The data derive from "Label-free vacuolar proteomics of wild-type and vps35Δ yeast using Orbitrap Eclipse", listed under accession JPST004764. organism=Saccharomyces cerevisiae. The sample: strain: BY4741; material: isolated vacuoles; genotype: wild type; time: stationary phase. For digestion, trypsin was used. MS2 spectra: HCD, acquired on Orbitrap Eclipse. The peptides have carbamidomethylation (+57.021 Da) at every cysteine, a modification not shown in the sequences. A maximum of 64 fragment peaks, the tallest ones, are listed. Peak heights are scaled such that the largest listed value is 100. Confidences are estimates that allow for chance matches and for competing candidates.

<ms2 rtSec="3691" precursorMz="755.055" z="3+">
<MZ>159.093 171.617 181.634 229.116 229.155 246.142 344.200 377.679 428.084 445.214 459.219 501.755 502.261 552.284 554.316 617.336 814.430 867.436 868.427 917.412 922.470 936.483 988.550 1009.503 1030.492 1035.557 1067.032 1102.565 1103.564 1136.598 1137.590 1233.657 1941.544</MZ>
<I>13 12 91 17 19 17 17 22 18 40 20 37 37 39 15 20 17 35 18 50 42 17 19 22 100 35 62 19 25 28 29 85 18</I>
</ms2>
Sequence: YPQLHDYLPTLERPFFNI, probability 90%
PTMs: none; Intensity explained: 47%; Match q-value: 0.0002; Protein's organism: Saccharomyces cerevisiae; Termini: one end was not made by the enzyme; Order not fixed by the main ion series: Y1-L4, H5-D6, E12-F16, N17-I18
What each peak is:
ion	m/z
y2-NH3	229.116
y2	246.142
b6(2+)	377.679
b7(2+)	459.219
b4	502.261
y10(2+)	617.336
b7	917.412
y7	922.470
b16(2+)	1009.503
b8	1030.492
y8	1035.557
y9	1136.598
y10	1233.657